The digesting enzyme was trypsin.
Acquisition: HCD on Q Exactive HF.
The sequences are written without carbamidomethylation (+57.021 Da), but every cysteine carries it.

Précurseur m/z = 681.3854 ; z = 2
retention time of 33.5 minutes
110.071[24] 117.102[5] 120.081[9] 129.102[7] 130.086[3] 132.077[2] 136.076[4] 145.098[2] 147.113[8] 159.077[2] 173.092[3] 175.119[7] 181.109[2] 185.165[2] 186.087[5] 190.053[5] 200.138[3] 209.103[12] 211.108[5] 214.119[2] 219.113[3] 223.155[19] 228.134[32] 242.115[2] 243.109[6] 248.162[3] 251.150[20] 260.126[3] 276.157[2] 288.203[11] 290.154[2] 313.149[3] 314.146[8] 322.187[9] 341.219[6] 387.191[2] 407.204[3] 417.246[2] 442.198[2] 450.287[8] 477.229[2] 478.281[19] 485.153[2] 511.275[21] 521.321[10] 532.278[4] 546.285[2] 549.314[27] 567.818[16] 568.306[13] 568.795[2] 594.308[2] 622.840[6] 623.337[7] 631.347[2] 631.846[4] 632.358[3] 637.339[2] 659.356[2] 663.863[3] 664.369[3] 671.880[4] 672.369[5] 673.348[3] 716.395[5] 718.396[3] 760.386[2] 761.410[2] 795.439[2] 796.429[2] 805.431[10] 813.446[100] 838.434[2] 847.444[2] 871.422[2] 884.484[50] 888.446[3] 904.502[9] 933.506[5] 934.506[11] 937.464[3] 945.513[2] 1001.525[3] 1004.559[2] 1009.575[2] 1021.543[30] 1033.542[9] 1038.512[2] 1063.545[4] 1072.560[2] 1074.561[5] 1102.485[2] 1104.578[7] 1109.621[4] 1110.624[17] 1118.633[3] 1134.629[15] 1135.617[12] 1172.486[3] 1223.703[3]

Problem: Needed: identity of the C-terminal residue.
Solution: Residue: arginine (R).

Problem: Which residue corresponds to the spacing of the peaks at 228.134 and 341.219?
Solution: Delta = 113.085; match: leucine or isoleucine (L/I) (residue mass 113.084).

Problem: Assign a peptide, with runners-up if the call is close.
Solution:
* VQLHAPGLEELR: fairly confident, 90%

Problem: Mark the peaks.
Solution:
y1	175.119
y2	288.203
y3	417.246
y4	546.285
y6	716.395
y7	813.446
y8	884.484
y9	1021.543
y9++	511.275
y10	1134.629
y10++	567.818
y11++	631.846
b2	228.134
b3	341.219
b4	478.281
b5	549.314
b9	945.513
b10	1074.561
y7-H2O	795.439
y11-H2O++	622.840
y11-NH3++	623.337
b2-NH3	211.108
a2	200.138
a5	521.321
p-H2O++	672.369
internal HA-CO	181.109
internal HA	209.103
internal LH-CO	223.155
internal LH	251.150
internal LHA	322.187
imm. H	110.071
Probably co-isolated: TGTAEVSSILEEK (2+), giving y1 147.113, b2 159.077, b3 260.126, y2 276.157, y6 718.396, y7 805.431, y8 904.502, y9 1033.542, y10 1104.578